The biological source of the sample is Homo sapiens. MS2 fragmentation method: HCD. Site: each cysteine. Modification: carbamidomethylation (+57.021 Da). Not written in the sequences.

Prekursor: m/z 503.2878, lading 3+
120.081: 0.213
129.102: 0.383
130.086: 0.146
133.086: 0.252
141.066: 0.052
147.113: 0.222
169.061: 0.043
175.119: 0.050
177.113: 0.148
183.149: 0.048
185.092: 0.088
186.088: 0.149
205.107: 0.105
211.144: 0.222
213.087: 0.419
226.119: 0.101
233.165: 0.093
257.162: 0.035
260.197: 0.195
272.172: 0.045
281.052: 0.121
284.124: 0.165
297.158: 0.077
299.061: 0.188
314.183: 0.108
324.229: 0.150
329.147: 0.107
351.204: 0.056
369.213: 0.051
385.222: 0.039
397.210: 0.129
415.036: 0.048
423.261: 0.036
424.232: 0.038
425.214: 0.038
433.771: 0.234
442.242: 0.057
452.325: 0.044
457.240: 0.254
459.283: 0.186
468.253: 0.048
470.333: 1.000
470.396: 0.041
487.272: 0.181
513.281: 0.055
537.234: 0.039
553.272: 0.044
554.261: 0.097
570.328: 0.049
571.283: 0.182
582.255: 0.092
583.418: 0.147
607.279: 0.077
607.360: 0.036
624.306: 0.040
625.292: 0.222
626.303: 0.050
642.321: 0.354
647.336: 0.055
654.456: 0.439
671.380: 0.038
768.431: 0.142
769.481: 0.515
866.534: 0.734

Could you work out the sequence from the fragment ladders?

Precursor m/z = 503.2878, charge = 3+, neutral mass = 1506.842 Da.

y series, read from the C-terminus, starting from water plus a proton (19.018):
y1 147.113: +128.095 = K
y2 260.197: +113.084 = L/I
y4 470.333: +210.136 = a mass that would fit L/I + P
y5 583.418: +113.085 = L/I
y6 654.456: +71.038 = A
y7 769.481: +115.025 = D
y8 866.534: +97.053 = P
The whole peptide (MH+) lies 641.31 above the last y ion, matching an unassigned stretch

We read the b series from the N-terminus, starting from a proton (1.007):
b2 186.088: +185.081 = a mass that would fit A + N, or G + Q
b3 314.183: +128.095 = K
b4 442.242: +128.059 = Q
b5 571.283: +129.041 = E
b6 642.321: +71.038 = A

The steps fix [185.081 Da]KQEAPDAL[210.136 Da]LK, where a mass stands for residues that they leave open. Read L as L or I.

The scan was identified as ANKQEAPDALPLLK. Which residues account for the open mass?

- AN: calculated 185.080, observed 185.081
- PL: calculated 210.137, observed 210.136
Whole peptide: calculated 1506.841 Da, measured 1506.842.

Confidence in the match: 99%
Fragment matches: y1-H2O at 129.102, y1-NH3 at 130.086, y1 at 147.113, b2-NH3 at 169.061, internal-LP-CO at 183.149, internal-PD-CO at 185.092, b2 at 186.088, internal-LP at 211.144, internal-PD at 213.087, internal-KQ at 257.162, y2 at 260.197, internal-APD at 284.124, b3-NH3 at 297.158, b3 at 314.183, internal-LPL at 324.229, internal-QEA at 329.147, internal-PDAL at 397.210, b4-H2O at 424.232, b4-NH3 at 425.214, y8^2+ at 433.771, b4 at 442.242, y4-H2O at 452.325, internal-KQEA at 457.240, y4 at 470.333, b5-H2O at 553.272, b5-NH3 at 554.261, b5 at 571.283, y5 at 583.418, b6-H2O at 624.306, b6-NH3 at 625.292, b6 at 642.321, y6 at 654.456, y7 at 769.481, y8 at 866.534